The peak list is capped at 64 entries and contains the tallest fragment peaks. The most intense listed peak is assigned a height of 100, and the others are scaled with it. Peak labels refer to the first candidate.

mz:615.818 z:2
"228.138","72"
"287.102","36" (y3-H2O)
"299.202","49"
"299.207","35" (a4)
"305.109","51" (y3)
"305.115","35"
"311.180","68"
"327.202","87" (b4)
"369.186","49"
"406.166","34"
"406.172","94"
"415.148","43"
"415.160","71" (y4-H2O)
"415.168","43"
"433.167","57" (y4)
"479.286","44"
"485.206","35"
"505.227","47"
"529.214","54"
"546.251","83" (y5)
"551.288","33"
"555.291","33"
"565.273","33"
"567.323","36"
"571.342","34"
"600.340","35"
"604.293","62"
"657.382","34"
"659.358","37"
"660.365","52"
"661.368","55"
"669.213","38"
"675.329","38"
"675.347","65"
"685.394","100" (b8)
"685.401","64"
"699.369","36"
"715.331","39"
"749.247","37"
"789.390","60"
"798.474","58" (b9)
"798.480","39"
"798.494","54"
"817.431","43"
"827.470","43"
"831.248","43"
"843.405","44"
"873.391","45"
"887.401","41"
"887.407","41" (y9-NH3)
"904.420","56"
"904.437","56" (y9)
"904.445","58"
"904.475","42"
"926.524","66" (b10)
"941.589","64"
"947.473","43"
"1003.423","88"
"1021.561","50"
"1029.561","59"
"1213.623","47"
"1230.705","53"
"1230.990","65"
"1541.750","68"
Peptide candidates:
#1 AGVVSTGLIQNGD | 90%
Modified residues: none | Elemental formula: C51H87N15O20 | Monoisotopic mass: 1229.6252 Da | Cleavages seen: 4 of 12 | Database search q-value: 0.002 | Stretches of unproven order: A1-V4, S5-L8, N11-D13

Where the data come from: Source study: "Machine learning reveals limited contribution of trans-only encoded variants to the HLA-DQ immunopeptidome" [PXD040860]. Organism: Homo sapiens. Sample conditions: run type: fraction series; strain: IHW09052; material: HLA-homozygous B lymphoblastoid cells; medium: RPMI with 15% fetal bovine serum and sodium pyruvate; extract: HLA-DQ-bound peptides (SPVL3 antibody affinity eluate); fraction: RP-HPLC fraction 20. The analysis was done without digesting the sample with a protease. Acquired on TripleTOF 5600.